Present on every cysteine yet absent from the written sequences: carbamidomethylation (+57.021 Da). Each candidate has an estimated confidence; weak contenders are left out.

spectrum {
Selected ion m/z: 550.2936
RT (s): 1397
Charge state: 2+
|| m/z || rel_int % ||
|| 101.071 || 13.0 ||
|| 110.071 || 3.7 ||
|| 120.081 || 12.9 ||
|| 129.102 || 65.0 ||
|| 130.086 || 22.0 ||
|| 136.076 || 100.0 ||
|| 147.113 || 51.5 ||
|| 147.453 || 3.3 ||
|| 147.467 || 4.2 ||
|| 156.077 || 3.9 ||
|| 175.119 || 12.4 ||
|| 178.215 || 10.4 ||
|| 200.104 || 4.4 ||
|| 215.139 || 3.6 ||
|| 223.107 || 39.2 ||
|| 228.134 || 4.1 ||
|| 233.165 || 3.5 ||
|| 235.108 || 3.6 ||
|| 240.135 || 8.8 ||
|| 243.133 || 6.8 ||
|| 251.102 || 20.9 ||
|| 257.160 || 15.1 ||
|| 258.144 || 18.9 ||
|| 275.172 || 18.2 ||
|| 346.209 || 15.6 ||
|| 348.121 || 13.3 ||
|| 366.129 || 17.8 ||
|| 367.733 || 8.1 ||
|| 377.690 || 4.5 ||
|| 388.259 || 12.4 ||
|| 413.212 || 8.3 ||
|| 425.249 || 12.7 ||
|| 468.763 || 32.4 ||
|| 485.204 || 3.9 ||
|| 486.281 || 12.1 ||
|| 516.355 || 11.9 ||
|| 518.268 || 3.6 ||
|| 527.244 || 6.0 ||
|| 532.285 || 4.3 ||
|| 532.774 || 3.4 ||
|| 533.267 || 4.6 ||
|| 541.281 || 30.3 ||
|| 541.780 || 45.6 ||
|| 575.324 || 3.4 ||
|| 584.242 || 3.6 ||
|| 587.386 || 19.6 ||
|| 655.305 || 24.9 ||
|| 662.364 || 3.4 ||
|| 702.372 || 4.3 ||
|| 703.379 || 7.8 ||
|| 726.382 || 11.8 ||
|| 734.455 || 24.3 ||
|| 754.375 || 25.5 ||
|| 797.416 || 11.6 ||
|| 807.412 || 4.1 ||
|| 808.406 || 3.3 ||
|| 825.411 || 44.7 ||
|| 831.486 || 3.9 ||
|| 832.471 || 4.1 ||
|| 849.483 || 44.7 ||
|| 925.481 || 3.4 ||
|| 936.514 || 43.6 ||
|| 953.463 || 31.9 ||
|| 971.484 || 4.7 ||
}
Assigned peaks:
147.11 → y1+ +K
275.17 → y2+ +Q
388.26 → y3+ +L
516.36 → y4+ +K
587.39 → y5+ +A
734.46 → y6+ +F
367.73 → y6++
849.48 → y7+ +D
425.25 → y7++
936.51 → y8+ +S
468.76 → y8++
251.10 → b2+ +YS
366.13 → b3+ +D
584.24 → b5+ +FA
825.41 → b7+ +KL
413.21 → b7++
953.46 → b8+ +Q
129.10 → y1-H2O+
130.09 → y1-NH3+
257.16 → y2-H2O+
258.14 → y2-NH3+
831.49 → y7-H2O+
832.47 → y7-NH3+
348.12 → b3-H2O+
807.41 → b7-H2O+
808.41 → b7-NH3+
223.11 → a2+
797.42 → a7+
925.48 → a8+
541.28 → precursor-H2O++
541.78 → precursor-NH3++
101.07 → Imm-Q
120.08 → Imm-F
136.08 → Imm-Y
Proposed sequence: YSDFAKLQK (confidence 0.99)
PTMs: none; Molecular formula: C51H78N12O15; Intensity explained: 79%; Cleavages seen: 8 of 8; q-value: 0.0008; Stretches of unproven order: none

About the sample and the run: Conditions of this sample: run type: standard; material: synthetic tryptic peptide pool. Acquired on Orbitrap Fusion ETD with HCD. No biological sample was used; the peptides were synthesised.